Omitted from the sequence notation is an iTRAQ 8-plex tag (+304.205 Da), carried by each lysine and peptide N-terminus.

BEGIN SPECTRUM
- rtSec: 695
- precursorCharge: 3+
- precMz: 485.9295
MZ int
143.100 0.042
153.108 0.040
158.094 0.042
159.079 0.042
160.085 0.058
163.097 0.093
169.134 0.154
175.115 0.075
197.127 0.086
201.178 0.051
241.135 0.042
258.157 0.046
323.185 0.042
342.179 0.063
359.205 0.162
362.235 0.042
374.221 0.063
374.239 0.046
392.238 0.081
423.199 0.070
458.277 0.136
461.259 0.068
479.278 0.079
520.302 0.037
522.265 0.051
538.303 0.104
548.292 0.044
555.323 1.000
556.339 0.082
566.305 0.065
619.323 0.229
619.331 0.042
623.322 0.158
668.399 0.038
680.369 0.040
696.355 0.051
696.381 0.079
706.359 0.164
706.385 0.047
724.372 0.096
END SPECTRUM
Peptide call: SSSGTLPVTM(+15.99)R, probability 0.99
Molecular formula: C53[13C]7H106N17[15N]O21S | Calculated mass: 1454.7706 Da | Mass error: -2.7 ppm | Cleavages seen: 9 of 10 | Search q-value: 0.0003 | From protein: Amino acid transporter (TEU_10045, A0A097QVZ0) | Location: 279-289 | Species: Thermococcus eurythermalis | Observed mass: 1454.767 Da | Order taken from the database: T9-M10
Ion assignments:
158.094: y1-NH3
175.115: y1
392.238: b1
423.199: y3
461.259: b2-H2O
479.278: b2
522.265: y4
538.303: a3
548.292: b3-H2O
555.323: y5-CH4SO
566.305: b3
619.323: y5
623.322: b4
696.381: a5
706.359: b5-H2O
724.372: b5

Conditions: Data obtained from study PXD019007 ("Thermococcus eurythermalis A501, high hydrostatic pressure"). The sample comes from Thermococcus eurythermalis. Sample conditions: strain: A501; material: cells; medium: Thermococcales rich medium; genome: CP008887-CP008888. The proteins had been digested by trypsin. MS/MS acquired on TripleTOF 5600.